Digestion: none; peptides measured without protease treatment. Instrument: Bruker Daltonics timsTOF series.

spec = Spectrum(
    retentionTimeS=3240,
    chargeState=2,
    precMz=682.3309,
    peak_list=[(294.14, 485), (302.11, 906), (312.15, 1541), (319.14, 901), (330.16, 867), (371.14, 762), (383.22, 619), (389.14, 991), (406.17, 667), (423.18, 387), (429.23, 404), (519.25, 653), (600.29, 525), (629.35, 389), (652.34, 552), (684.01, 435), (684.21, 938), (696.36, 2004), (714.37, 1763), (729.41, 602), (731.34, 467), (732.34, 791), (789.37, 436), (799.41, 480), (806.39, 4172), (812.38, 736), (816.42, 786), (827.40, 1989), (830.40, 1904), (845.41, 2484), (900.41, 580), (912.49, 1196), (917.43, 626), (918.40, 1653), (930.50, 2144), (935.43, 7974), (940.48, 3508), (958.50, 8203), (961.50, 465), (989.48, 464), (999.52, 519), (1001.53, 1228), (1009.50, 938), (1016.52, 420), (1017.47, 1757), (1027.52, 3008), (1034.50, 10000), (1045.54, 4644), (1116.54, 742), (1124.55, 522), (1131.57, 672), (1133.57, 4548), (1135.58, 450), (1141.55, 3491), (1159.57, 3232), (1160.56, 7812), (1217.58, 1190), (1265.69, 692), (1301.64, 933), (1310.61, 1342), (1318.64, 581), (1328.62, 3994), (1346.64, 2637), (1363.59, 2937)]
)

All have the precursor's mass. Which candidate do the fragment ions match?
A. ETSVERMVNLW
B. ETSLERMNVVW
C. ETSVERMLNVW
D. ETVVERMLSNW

ETVVERMLSNW, labeled D.

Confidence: 99%
Annotation:
302.11: y2-17
312.15: b3-18
319.14: y2
330.16: b3
389.14: y3-17
406.17: y3
429.23: b4
519.25: y4
696.36: b6-18
714.37: b6
789.37: y6-17
806.39: y6
827.40: b7-18
845.41: b7
917.43: y7-18
918.40: y7-17
930.50: a8
935.43: y7
940.48: b8-18
958.50: b8
1017.47: y8-17
1027.52: b9-18
1034.50: y8
1045.54: b9
1116.54: y9-17
1131.57: a10
1133.57: y9
1141.55: b10-18
1159.57: b10
1217.58: y10-17